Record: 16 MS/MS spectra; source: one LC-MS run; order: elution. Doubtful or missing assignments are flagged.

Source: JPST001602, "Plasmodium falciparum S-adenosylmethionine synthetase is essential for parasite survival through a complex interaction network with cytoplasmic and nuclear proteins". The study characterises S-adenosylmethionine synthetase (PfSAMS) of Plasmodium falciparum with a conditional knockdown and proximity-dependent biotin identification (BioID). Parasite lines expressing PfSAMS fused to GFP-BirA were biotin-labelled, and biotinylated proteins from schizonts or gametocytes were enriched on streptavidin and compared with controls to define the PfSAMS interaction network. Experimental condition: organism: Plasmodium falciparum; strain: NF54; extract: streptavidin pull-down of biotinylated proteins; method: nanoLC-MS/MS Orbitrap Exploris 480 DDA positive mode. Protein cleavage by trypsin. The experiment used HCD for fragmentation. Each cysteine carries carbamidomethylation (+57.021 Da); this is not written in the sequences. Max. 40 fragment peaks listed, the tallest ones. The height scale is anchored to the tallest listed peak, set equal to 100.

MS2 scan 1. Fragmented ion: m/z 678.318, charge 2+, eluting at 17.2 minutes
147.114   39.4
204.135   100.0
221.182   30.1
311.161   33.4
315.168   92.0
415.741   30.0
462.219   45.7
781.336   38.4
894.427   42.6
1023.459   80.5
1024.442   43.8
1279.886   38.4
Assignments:
y1	147.114
y2	204.135
y4	462.219
b6	781.336
b7	894.427
b8	1023.459
y3-H2O	315.168
What it could be:
1) YRDNMTIEEGK 99%
Molecular formula: C56H90N16O21S
Matched intensity: 71%
Stretches of unproven order: Y1-T6

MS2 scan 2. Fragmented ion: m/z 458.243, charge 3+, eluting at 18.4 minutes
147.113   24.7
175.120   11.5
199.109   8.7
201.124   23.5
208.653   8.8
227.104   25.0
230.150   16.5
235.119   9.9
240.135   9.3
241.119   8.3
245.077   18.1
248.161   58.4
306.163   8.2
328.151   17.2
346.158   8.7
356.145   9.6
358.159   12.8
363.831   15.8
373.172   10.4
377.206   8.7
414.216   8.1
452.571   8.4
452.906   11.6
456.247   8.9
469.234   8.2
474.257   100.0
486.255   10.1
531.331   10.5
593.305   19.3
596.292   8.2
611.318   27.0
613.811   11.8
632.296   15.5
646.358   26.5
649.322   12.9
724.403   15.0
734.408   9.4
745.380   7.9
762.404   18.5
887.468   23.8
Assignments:
y1	147.113
y2	248.161
y3	377.206
y4	474.257
y5	611.318
y5²⁺	306.163
y6	724.403
y7	887.468
b3	373.172
b4	486.255
b5	649.322
b6	762.404
b10²⁺	613.811
y4-H2O	456.247
y5-H2O	593.305
b2-H2O	240.135
b2-NH3	241.119
b3-NH3	356.145
b4-NH3	469.234
b4-NH3²⁺	235.119
b5-NH3	632.296
b6-NH3	745.380
a2	230.150
a6	734.408
parent-NH3³⁺	452.571
internal PE-CO	199.109
internal PE	227.104
internal ED	245.077
internal PET	328.151
internal YIH	414.216
parent-NH3³⁺ isotope	452.906
What it could be:
1) KEDIYIHPETK 99%
Molecular formula: C62H97N15O20
Matched intensity: 81%
Stretches of unproven order: K1-D3

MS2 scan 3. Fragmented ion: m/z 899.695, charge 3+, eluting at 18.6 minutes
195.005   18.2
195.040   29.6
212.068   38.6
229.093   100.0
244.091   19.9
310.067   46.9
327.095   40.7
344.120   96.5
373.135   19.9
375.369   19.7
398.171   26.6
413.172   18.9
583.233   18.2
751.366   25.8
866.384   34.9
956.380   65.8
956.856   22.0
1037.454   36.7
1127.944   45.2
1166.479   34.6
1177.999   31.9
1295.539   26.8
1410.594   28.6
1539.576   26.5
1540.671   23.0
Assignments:
y6	751.366
y7	866.384
y9	1037.454
y11	1295.539
y16²⁺	956.380
y19²⁺	1127.944
b2	229.093
b3	344.120
b2-NH3	212.068
b3-NH3	327.095
internal NE	244.091
internal NEE	373.135
What it could be:
1) NNDVDDINEEEDEEGNDEDTMKK 90%
Molecular formula: C104H161N29O53S
Matched intensity: 62%
Stretches of unproven order: D5-I7, N8-D12, G15-N16, E18-K23

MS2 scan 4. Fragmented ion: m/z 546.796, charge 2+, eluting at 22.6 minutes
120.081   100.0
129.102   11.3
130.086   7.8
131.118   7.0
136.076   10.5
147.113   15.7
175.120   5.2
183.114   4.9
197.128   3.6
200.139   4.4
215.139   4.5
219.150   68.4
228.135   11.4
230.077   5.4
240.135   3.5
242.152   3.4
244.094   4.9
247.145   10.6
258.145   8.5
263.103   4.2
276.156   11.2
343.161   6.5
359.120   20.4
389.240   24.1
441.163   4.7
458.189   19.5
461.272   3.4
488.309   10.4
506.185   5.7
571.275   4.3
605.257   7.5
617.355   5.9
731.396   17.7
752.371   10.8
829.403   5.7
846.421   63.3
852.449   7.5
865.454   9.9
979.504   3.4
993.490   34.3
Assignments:
y1	147.113
y6	752.371
y7	865.454
y8	979.504
b2	228.135
y1-H2O	129.102
y1-NH3	130.086
a2	200.139
imm. F	120.081
What it could be:
1) LNINACLFK 45%
2) LNINNSYVR 15%
3) anything else 40%
The fragments do not clearly separate these candidates.
Probable co-eluting peptide: VFDNEVIEK (2+, m/z 546.78): b2 247.145, y2 276.156, y3 389.240, y4 488.309, b5 605.257, y5 617.355, y6 731.396, y7 846.421, y8 993.490

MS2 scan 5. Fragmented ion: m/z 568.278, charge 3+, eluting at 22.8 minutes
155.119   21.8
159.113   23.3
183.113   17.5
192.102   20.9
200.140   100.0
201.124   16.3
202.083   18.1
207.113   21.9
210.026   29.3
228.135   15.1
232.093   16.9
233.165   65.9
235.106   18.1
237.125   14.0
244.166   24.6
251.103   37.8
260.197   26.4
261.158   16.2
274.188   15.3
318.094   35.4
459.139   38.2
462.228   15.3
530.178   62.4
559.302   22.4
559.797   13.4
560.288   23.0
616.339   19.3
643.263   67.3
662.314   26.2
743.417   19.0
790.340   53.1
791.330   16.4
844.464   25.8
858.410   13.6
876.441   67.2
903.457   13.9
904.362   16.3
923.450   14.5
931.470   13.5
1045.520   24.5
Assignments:
y2	244.166
y5	616.339
y8	931.470
y9	1045.520
b2	228.135
a2	200.140
What it could be:
1) NISDDINDSIDEKPK 90%
Molecular formula: C70H115N19O30
Matched intensity: 18%
Stretches of unproven order: N1-I2, S3-I6, D8-I10, D11-K13, P14-K15

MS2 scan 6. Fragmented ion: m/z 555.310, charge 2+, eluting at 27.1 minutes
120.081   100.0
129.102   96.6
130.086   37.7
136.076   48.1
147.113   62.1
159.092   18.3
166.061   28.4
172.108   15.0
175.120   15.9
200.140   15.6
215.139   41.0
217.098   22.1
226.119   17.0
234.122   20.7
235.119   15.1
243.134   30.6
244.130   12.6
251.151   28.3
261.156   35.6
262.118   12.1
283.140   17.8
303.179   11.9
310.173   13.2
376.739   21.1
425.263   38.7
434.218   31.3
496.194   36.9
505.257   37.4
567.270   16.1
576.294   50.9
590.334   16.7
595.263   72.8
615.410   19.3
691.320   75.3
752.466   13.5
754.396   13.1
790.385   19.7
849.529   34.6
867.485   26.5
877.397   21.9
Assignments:
y1	147.113
y2	310.173
y6	754.396
y7	867.485
b2	243.134
y1-H2O	129.102
y1-NH3	130.086
a2	215.139
imm. Y	136.076
What it could be:
1) IEIETTIYK 99%
Molecular formula: C51H84N10O17
Matched intensity: 29%
Stretches of unproven order: I1-E2, E4-I7

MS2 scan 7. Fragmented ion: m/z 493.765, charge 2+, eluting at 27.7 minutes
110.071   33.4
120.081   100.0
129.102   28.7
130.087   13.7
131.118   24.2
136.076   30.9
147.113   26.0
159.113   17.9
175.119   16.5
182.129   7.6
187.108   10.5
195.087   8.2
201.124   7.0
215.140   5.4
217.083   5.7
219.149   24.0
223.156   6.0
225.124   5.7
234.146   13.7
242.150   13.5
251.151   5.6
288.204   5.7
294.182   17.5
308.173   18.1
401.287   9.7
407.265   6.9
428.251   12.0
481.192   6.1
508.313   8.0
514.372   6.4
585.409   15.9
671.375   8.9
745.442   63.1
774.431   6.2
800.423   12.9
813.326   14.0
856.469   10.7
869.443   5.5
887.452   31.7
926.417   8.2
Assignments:
y1	147.113
y2	294.182
y3	407.265
y4	508.313
y5	671.375
y6	800.423
y7	887.452
b2	187.108
y1-H2O	129.102
y1-NH3	130.087
y7-H2O	869.443
a2	159.113
internal TL	215.140
internal SE	217.083
internal SEYT	481.192
imm. F	120.081
imm. Y	136.076
What it could be:
1) VSEYTLFK 99%
Molecular formula: C47H71N9O14
Matched intensity: 50%
Stretches of unproven order: none
Probable co-eluting peptide: LQCAILIR (2+, m/z 493.80): y1 175.119, b2 242.150, y2 288.204, y3 401.287, y4 514.372, y5 585.409, y6 745.442

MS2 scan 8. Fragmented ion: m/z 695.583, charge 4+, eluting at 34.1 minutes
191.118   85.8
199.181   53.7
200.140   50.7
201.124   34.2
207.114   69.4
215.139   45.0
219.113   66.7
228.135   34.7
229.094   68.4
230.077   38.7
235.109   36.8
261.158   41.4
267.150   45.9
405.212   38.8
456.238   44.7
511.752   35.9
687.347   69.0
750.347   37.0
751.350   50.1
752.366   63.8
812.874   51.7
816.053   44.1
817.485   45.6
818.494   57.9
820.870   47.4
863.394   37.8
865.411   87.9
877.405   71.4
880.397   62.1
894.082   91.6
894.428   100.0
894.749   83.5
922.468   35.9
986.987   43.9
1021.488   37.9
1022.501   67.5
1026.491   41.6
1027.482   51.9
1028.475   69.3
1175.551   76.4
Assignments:
y2	261.158
y4	405.212
y9²⁺	456.238
y10	1026.491
y13²⁺	687.347
y17²⁺	922.468
y22³⁺	816.053
y24³⁺	894.082
b14²⁺	820.870
b15²⁺	877.405
y9-NH3	894.428
What it could be:
1) VSFDDDEKIEVESFLDHNGVVGSNK 90%
Molecular formula: C120H183N31O45
Matched intensity: 28%
Stretches of unproven order: S2-F3, D4-K8, I9-E12, S13-F14, H17-V21, G22-S23, N24-K25

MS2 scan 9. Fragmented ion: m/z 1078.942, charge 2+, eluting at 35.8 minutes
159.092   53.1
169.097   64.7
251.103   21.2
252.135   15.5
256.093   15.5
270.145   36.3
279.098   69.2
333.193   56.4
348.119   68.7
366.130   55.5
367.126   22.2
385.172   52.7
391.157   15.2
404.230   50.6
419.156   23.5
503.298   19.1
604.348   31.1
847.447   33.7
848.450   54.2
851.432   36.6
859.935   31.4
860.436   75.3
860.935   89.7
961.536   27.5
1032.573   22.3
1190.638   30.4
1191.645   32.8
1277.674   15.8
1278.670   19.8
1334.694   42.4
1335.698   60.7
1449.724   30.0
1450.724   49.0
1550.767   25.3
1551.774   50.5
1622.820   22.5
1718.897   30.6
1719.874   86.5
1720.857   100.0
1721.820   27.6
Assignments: -
What it could be:
1) MSYVQEDMDISNCFFDR 60%
2) anything else 40%
Probable co-eluting peptide: YDSAPATDGSGTALGWTVAWK (2+, m/z 1077.51): b2 279.098, y2 333.193, b3 366.130, y3 404.230, y4 503.298, y5 604.348, y7 847.447

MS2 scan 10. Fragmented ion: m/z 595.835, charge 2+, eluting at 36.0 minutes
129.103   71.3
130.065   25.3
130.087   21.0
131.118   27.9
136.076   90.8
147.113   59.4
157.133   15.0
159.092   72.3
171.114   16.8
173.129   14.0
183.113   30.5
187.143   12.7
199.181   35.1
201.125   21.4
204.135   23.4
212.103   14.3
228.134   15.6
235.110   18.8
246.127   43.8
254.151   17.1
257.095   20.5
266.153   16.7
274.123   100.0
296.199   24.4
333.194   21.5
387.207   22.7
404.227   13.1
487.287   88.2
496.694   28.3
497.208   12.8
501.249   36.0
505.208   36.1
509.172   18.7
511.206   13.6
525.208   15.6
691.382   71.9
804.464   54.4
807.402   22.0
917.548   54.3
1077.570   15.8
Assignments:
y1	147.113
y2	204.135
y5	487.287
y7	691.382
y8	804.464
y9	917.548
y10	1077.570
b2	274.123
b3	387.207
y1-H2O	129.103
y1-NH3	130.087
a2	246.127
internal IG	171.114
What it could be:
1) ICLIGFPSVGK 99%
Molecular formula: C55H91N13O14S
Matched intensity: 48%
Stretches of unproven order: G5-F6, P7-V9

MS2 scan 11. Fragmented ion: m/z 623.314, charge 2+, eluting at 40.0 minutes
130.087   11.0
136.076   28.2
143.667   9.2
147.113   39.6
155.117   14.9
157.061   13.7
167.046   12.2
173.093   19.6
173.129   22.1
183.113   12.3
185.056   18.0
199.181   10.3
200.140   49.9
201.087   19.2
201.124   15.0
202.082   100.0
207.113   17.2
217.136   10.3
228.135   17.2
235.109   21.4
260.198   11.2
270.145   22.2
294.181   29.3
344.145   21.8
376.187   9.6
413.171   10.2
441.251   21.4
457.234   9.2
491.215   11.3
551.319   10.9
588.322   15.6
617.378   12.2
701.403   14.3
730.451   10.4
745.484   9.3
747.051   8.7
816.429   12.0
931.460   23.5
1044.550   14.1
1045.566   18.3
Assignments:
y1	147.113
y2	294.181
y3	441.251
y4	588.322
y5	701.403
y6	816.429
y7	931.460
y8	1044.550
b2	202.082
y1-NH3	130.087
b2-NH3	185.056
b4-NH3	413.171
internal NI-CO	200.140
internal NI	228.135
internal IDD	344.145
internal DIF	376.187
internal DDIF	491.215
What it could be:
1) SNIDDIFFFK 99%
Molecular formula: C60H84N12O17
Matched intensity: 55%
Stretches of unproven order: S1-N2

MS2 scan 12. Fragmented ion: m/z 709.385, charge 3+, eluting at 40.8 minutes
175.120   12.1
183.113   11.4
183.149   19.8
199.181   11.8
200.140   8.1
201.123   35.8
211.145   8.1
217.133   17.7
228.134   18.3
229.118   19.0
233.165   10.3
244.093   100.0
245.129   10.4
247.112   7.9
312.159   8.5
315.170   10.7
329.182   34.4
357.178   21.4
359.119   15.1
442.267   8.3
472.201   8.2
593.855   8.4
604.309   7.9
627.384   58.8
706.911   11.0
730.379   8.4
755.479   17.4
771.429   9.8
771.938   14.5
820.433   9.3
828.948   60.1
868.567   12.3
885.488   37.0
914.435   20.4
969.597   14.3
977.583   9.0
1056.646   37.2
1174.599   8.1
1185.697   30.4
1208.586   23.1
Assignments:
y1	175.120
y5	627.384
y6	755.479
y7	868.567
y9	1056.646
y10	1185.697
y12²⁺	706.911
y13²⁺	771.429
y14²⁺	828.948
y15²⁺	885.488
b3	244.093
b4	357.178
y14-NH3²⁺	820.433
a4	329.182
internal PL-CO	183.149
internal NL-CO	200.140
internal DL-CO	201.123
internal PL	211.145
internal NL	228.134
internal DL	229.118
internal DEN	359.119
internal LDEN	472.201
What it could be:
1) AGDLLDENLESTLKPLLER 99%
Molecular formula: C92H156N24O33
Matched intensity: 73%
Stretches of unproven order: A1-D3, N8-L9, S11-T12, P15-E18

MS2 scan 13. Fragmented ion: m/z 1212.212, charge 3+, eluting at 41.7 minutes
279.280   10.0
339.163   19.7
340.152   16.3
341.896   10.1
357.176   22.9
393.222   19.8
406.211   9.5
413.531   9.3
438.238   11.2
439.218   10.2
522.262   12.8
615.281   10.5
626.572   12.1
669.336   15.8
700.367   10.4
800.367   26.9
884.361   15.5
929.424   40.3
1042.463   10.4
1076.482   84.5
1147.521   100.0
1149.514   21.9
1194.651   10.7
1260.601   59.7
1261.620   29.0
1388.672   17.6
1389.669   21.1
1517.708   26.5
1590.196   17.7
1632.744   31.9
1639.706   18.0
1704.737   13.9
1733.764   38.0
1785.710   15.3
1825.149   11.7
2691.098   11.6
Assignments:
y3	393.222
y4	522.262
y5	669.336
y6	800.367
y7	929.424
y8	1076.482
y9	1147.521
y10	1260.601
y11	1388.672
y12	1517.708
y13	1632.744
y14	1733.764
y27²⁺	1590.196
y28²⁺	1639.706
b3	357.176
b3-H2O	339.163
b3-NH3	340.152
b4-H2O	438.238
b4-NH3	439.218
b8-NH3	884.361
b16-NH3	1785.710
y11 isotope	1389.669
What it could be:
1) QVEVSDNEEAADKEEEVTDEQLAFEMFEFAR 90%
Molecular formula: C155H232N38O61S
Matched intensity: 78%
Stretches of unproven order: Q1-E3, S5-V17, F29-R31

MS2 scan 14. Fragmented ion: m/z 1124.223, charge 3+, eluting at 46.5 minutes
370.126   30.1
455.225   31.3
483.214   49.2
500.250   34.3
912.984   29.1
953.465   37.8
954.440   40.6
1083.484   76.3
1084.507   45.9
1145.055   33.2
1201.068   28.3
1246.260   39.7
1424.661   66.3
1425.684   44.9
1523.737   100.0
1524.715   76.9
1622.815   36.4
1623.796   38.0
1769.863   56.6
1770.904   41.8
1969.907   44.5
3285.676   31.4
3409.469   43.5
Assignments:
y7	954.440
y8	1083.484
y11	1424.661
y12	1523.737
y13	1622.815
y14	1769.863
y20²⁺	1201.068
b5	500.250
b5-NH3	483.214
b9-NH3	953.465
What it could be:
1) ISANNLEEVLCGTSLFVVNNIEEEEEYKK 90%
Molecular formula: C146H232N36O53S
Matched intensity: 50%
Stretches of unproven order: I1-N5, L6-V9, L10-L15, N19-I21, E23-K29

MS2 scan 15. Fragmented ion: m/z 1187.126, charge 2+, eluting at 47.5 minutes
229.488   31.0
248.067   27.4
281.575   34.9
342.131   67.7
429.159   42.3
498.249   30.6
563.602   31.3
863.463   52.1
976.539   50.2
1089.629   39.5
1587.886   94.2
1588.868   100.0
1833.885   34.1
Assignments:
y7	863.463
y8	976.539
y9	1089.629
y14	1587.886
internal PED	342.131
internal SPED	429.159
What it could be:
1) LISPEDMPSNSIILFLENNVK 60%
2) anything else 40%

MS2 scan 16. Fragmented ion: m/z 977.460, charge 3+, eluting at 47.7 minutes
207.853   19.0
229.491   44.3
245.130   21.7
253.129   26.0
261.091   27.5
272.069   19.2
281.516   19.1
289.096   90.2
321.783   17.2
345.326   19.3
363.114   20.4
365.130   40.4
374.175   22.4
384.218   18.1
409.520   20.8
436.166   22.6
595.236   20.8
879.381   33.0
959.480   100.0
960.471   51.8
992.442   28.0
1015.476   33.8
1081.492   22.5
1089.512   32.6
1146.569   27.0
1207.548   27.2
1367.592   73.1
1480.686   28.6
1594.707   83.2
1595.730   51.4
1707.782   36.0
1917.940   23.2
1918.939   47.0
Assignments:
y7	879.381
y10	1207.548
y11	1367.592
y12	1480.686
y13	1594.707
y14	1707.782
y16	1917.940
y16²⁺	959.480
y18²⁺	1089.512
b3	365.130
y17-NH3²⁺	1015.476
internal IM	245.130
internal ME	261.091
internal CQ	289.096
internal IME	374.175
internal FCQ	436.166
y16 isotope	1918.939
What it could be:
1) GFCQFIMEPILNLCQSIMNDDKEK 90%
Molecular formula: C126H200N32O40S4
Matched intensity: 64%
Stretches of unproven order: G1-C3, Q4-I6, M7-E8, P9-I10, Q15-I17, M18-K24